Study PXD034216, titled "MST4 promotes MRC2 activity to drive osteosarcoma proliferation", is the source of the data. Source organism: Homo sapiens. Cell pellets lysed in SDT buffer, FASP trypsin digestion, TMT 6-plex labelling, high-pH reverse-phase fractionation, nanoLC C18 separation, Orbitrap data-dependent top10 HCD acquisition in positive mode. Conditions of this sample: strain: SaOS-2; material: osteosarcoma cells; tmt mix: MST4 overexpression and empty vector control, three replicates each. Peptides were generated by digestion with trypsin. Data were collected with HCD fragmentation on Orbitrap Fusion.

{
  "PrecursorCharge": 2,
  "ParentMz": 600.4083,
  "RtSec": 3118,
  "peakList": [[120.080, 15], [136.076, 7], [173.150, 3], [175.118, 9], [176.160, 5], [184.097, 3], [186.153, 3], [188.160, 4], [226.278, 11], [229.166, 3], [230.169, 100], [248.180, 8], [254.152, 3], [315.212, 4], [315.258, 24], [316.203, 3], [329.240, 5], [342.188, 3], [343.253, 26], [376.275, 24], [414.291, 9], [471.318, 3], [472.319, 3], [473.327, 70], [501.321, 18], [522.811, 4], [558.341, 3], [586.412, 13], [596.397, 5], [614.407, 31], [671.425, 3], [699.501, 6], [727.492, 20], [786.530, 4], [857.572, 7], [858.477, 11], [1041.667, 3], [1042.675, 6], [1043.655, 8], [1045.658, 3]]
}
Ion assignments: y1 +K(tmt) = 376.28; y2 +P = 473.33; y3 +I = 586.41; y4 +L = 699.50; y5 +S = 786.53; y6 +A = 857.57; b1 +(tmt)-I = 343.25; b2 +A = 414.29; b3 +S = 501.32; b4 +L = 614.41; b5 +I = 727.49; b4-18 = 596.40; a1 = 315.26; whole tag = 230.17
Peptide matches:
1) (tmt)-IASLIPK(tmt) (99%)
Modified residues: a TMT 6/10/11-plex tag on the N-terminus and a TMT 6/10/11-plex tag on K7; Elemental formula: C51[13C]8H104N10[15N]2O13; Calculated monoisotopic mass: 1198.8055 Da; Matched intensity: 72%; Bond coverage: 6 of 6; Protein's organism: Homo sapiens; Observed mass: 1198.802 Da